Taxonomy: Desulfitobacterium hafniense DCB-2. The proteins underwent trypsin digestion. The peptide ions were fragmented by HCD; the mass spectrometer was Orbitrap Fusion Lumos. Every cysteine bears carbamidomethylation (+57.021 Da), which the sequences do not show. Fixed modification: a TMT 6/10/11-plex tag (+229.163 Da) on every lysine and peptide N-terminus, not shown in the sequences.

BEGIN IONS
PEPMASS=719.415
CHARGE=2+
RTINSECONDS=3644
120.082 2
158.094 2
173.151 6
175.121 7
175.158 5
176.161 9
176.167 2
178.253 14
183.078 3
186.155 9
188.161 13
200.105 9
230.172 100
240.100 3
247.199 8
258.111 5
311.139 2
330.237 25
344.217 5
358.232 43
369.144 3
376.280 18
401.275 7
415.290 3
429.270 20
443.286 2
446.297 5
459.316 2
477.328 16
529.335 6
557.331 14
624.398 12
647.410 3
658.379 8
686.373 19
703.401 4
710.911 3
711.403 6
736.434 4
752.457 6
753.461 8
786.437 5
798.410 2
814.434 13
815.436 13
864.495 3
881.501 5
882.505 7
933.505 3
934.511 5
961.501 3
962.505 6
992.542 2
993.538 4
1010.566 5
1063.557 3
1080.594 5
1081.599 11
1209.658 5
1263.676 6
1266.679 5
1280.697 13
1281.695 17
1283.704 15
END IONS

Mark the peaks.
120.082,F immonium
230.172,intact tag
330.237,a1
358.232,b1
376.280,y1
401.275,a2
429.270,b2
459.316,y2-H2O
477.328,y2
529.335,a3
557.331,b3
624.398,y3
658.379,a4
686.373,b4
752.457,y4
786.437,a5
814.434,b5
815.436,b5 isotope
881.501,y5
933.505,a6
961.501,b6
992.542,y6-NH3
1080.594,y7

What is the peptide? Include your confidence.
QAQEQFTK
Match confidence: 0.99

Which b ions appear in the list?
b1, b2, b3, b4, b5 and b6.